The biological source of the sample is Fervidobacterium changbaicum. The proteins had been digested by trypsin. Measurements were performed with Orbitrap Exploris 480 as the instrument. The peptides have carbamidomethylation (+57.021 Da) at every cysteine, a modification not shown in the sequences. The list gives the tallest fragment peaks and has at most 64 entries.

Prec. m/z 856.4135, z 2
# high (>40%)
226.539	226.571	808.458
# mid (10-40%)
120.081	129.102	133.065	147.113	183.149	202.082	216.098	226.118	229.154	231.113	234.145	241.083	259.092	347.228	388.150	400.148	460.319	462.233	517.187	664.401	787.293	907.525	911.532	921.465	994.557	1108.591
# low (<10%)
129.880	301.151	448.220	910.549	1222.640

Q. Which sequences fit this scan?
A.
1) [Gln->pyro-Glu]-QFEESNSVGSGFIISK: high, 99%

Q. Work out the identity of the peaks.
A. 120.081 = immonium F | 129.102 = y1-H2O | 147.113 = y1 | 202.082 = int SN | 231.113 = a2 | 234.145 = y2 | 241.083 = int EE-H2O | 259.092 = int EE | 301.151 = int NSV | 347.228 = y3 | 388.150 = b3 | 460.319 = y4 | 517.187 = b4 | 664.401 = y6 | 787.293 = b7-H2O | 808.458 = y8 | 907.525 = y9 | 994.557 = y10 | 1108.591 = y11